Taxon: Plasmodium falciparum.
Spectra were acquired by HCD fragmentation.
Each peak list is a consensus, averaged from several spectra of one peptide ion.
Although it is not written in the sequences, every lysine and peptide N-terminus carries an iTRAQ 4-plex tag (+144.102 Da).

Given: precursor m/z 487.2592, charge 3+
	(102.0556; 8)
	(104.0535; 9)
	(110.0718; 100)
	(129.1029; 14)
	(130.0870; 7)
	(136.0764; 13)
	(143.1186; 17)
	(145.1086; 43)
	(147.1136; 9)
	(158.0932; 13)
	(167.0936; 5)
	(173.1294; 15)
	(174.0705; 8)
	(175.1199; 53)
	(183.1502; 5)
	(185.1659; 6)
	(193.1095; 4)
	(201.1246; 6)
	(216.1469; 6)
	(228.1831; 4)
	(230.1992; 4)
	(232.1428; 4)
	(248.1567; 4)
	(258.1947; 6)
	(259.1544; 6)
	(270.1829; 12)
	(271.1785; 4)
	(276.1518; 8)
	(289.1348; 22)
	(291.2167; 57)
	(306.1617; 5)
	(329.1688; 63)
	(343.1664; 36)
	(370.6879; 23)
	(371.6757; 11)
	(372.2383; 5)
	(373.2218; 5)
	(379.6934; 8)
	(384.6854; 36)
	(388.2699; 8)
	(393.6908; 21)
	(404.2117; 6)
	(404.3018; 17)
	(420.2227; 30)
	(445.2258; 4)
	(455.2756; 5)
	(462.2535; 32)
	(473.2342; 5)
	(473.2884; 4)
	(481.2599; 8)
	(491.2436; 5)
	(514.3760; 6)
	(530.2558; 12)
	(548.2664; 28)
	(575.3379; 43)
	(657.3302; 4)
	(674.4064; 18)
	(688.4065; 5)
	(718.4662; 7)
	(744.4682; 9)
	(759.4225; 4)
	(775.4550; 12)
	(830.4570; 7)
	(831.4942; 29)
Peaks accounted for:
175.1199,y1
306.1617,y2
462.2535,y4
575.3379,y5
674.4064,y6
775.4550,y7
276.1518,b1
404.2117,b2
491.2436,b3
548.2664,b4
343.1664,b5^2+
393.6908,b6^2+
158.0932,y1-NH3
289.1348,y2-NH3
445.2258,y4-NH3
473.2342,b3-H2O
530.2558,b4-H2O
384.6854,b6-H2O^2+
248.1567,a1
481.2599,precursor-H2O^3+
173.1294,int(TV-CO)
201.1246,int(TV)
270.1829,int(VLG)
104.0535,imm M
110.0718,imm H
145.1086,cleaved tag
Best match: MQSGHTVLGVMR, 99%
Elemental formula: C58[13C]3H106N19[15N]O17S2
Order not shown by the fragments: G9-V10